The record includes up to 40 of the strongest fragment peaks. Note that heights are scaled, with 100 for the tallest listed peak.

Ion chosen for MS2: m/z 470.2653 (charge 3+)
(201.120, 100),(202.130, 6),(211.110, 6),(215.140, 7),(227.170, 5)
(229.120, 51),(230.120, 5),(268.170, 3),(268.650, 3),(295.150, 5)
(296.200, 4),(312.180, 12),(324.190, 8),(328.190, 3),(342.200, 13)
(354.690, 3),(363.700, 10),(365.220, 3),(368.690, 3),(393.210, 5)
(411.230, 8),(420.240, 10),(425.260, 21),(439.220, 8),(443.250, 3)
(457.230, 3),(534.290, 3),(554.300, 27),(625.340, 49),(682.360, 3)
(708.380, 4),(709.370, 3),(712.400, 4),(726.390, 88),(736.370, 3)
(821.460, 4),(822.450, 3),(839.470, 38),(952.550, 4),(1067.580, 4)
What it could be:
#1 EVLDILTAELHR [high]
Modified residues: none | Molecular formula: C62H105N17O20 | Calculated monoisotopic mass: 1407.7722 Da | Mass error: +1.3 ppm | Bond coverage: 9 of 11 | Species: Rattus norvegicus | Order not fixed by the main ion series: E1-V2, H11-R12
Ion assignments: a2 (201.120), b2-H2O (211.110), int(LT) (215.140), b2 (229.120), y4-H2O++ (268.650), y2-NH3 (295.150), y2 (312.180), b3-H2O (324.190), b3 (342.200), y6-H2O++ (354.690), y6++ (363.700), y7-H2O++ (411.230), y7++ (420.240), y3 (425.260), b4-H2O (439.220), int(DILT) (443.250), b4 (457.230), y9++ (534.290), y4 (554.300), y5 (625.340), y6-H2O (708.380), y6-NH3 (709.370), y6 (726.390), y7-H2O (821.460), y7-NH3 (822.450), y7 (839.470), y8 (952.550), y9 (1067.580)

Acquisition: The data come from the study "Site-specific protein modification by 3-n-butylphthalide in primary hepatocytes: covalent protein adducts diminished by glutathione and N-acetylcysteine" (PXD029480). Sample: Rattus norvegicus. Primary rat hepatocyte proteins digested and analysed by LC-MS/MS on a Q Exactive HF-X to identify 3-OH-NBP-modified Cys, Lys and Ser sites. The proteins had been digested by trypsin. The measurements were made on Q Exactive HF-X.